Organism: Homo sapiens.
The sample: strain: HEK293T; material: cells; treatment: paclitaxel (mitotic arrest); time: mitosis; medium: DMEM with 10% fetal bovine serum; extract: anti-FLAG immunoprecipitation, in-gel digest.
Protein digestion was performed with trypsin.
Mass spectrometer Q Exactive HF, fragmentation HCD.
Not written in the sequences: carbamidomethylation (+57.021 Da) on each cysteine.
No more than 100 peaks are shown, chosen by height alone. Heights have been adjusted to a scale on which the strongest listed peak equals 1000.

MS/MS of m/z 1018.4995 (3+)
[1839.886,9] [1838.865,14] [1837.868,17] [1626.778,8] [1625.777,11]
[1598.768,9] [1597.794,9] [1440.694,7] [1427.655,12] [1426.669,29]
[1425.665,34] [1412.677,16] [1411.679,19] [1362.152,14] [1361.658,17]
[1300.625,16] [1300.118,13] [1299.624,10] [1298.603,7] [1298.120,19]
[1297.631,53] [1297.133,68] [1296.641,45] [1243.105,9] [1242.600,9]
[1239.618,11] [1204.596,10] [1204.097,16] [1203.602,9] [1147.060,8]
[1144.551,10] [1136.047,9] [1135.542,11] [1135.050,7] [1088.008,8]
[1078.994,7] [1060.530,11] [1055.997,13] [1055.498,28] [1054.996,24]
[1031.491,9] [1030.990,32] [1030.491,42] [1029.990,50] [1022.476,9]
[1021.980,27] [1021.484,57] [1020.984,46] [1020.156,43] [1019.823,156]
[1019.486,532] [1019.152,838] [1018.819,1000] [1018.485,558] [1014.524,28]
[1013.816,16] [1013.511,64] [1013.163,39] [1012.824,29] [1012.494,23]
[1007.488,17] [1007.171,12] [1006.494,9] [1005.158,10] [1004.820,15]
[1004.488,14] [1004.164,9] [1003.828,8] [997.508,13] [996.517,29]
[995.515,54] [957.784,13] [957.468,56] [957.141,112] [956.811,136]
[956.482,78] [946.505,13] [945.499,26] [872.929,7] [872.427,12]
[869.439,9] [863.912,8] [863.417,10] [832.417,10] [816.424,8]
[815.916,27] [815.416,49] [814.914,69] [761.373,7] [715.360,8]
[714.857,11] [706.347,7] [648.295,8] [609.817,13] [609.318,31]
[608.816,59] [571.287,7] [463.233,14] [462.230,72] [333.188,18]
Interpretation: GELRDTILD[Dehydrated]WEDSLPDRDLALADEASR
Chance of being right: 0.55
Other contenders: GELRDTILDWED[Dehydrated]SLPDRDLALADEASR, probability 0.15; GELRDTILDWE[Dehydrated]DSLPDRDLALADEASR, probability 0.15
Protein's organism: Homo sapiens
Matched peaks (best match): 333.19: y3, 462.23: y4, 463.23: y4 isotope, 571.29: b5, 608.82: y11 2+, 609.32: y11 2+ isotope, 609.82: y11 2+ 2nd isotope, 648.30: y6, 706.35: y13-NH3 2+, 714.86: y13 2+, 715.36: y13 2+ isotope, 761.37: y7, 814.91: y15 2+, 815.42: y15 2+ isotope, 815.92: y15 2+ 2nd isotope, 816.42: y15 2+ 3rd isotope, 832.42: y8, 863.42: y16-H2O 2+, 863.91: y16-H2O 2+ isotope, 872.43: y16 2+, 872.93: y16 2+ isotope, 945.50: y9, 946.51: y9 isotope, 956.48: y25 3+, 956.81: y25 3+ isotope, 957.14: y25 3+ 2nd isotope, 957.47: y25 3+ 3rd isotope, 995.52: b9, 996.52: b9 isotope, 1012.49: p-H2O 3+, 1012.82: p-H2O 3+ isotope, 1013.16: p-H2O 3+ 2nd isotope, 1020.98: y18-H2O 2+, 1021.48: y18-H2O 2+ isotope, 1021.98: y18-H2O 2+ 2nd isotope, 1022.48: y18-H2O 2+ 3rd isotope, 1029.99: y18 2+, 1030.49: y18 2+ isotope, 1030.99: y18 2+ 2nd isotope, 1031.49: y18 2+ 3rd isotope, 1055.00: b18 2+, 1055.50: b18 2+ isotope, 1056.00: b18 2+ 2nd isotope, 1060.53: y10, 1135.05: y20 2+, 1135.54: y20 2+ isotope, 1136.05: y20 2+ 2nd isotope, 1147.06: b20 2+, 1203.60: b21 2+, 1204.10: b21 2+ isotope, 1204.60: b21 2+ 2nd isotope, 1296.64: b23 2+, 1297.13: b23 2+ isotope, 1297.63: b23 2+ 2nd isotope, 1299.62: y23 2+, 1300.12: y23 2+ isotope, 1300.63: y23 2+ 2nd isotope, 1411.68: y13-NH3, 1412.68: y13-NH3 isotope, 1425.67: b12, 1426.67: b12 isotope, 1597.79: a14, 1625.78: b14, 1626.78: b14 isotope, 1837.87: b16, 1838.87: b16 isotope